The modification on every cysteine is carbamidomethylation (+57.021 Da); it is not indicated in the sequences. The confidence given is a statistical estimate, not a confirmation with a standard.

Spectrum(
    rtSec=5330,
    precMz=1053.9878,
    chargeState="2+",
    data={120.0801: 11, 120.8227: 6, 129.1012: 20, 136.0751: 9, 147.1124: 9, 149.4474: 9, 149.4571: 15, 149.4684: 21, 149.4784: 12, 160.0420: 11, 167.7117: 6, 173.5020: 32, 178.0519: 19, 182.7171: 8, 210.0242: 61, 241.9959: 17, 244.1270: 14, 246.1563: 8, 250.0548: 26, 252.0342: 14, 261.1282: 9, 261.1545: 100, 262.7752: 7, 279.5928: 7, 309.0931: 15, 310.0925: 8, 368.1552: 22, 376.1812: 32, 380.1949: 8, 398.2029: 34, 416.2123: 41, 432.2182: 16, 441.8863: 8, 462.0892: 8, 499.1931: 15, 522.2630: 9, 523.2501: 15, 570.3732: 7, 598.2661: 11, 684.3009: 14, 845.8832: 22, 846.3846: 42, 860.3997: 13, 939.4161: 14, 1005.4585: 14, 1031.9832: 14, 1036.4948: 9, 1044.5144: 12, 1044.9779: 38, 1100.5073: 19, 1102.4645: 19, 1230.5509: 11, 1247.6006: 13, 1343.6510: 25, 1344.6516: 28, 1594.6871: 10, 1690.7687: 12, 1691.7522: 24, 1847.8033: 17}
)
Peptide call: KGETPPSGTSSAFSSYFN[+0.9840]NK, probability 90%
Modified residues: deamidation on N18
Elemental formula: C92H135N23O34
Monoisotopic mass: 2105.9542 Da
Cleavages seen: 7 of 19
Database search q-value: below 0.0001
Source protein: Disabled homolog 2 (Dab2, P98078)
Location: 668-687
Measured neutral mass: 2105.961 Da
Annotation:
  147.1124 y1
  261.1545 y2
  376.1812 y3
  523.2501 y4
  1594.6871 y15
  1691.7522 y16
  846.3846 y16 2+
  416.2123 b4
  1100.5073 b12
  129.1012 y1-H2O
  244.1270 y2-NH3
  398.2029 b4-H2O
  1230.5509 b13-NH3
  1044.9779 precursor-H2O 2+
  120.0801 Imm-F
  136.0751 Imm-Y

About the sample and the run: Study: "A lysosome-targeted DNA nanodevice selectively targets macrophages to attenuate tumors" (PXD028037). Sample source (organism): Mus musculus. Protease: trypsin. Fragmentation was carried out by HCD, with Orbitrap Fusion Lumos as the instrument.